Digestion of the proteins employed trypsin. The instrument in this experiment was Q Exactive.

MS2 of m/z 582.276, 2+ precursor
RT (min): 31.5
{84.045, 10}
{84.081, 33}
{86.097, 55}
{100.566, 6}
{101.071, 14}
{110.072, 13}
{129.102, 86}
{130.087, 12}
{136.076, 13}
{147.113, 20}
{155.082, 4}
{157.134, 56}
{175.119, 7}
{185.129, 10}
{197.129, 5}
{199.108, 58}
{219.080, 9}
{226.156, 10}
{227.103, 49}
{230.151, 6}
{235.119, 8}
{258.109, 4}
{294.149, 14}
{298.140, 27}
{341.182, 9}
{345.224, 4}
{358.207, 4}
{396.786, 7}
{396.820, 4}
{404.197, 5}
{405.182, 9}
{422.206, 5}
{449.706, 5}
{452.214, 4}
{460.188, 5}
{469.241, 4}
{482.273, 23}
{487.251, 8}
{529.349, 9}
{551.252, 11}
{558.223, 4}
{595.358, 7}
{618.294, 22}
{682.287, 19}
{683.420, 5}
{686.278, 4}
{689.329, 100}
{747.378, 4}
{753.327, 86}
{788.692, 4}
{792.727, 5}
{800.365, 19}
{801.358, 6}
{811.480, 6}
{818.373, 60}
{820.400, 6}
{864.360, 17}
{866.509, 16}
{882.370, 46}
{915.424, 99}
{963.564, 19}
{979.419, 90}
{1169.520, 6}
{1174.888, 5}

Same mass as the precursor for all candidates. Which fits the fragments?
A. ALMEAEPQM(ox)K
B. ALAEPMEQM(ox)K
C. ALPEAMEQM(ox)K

C.

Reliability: 99%
Matched peaks:
147.11 → y1
294.15 → y2
422.21 → y3
551.25 → y4
682.29 → y5
753.33 → y6
882.37 → y7
979.42 → y8
185.13 → b2
129.10 → y1-H2O
130.09 → y1-NH3
230.15 → y2-CH4SO
358.21 → y3-CH4SO
404.20 → y3-H2O
405.18 → y3-NH3
487.25 → y4-CH4SO
618.29 → y5-CH4SO
689.33 → y6-CH4SO
818.37 → y7-CH4SO
864.36 → y7-H2O
915.42 → y8-CH4SO
157.13 → a2
298.14 → int PEA
460.19 → int AMEQ
558.22 → int PEAME
686.28 → int PEAMEQ
84.05 → imm E-H2O
84.08 → imm K-NH3
86.10 → imm L/I
101.07 → imm Q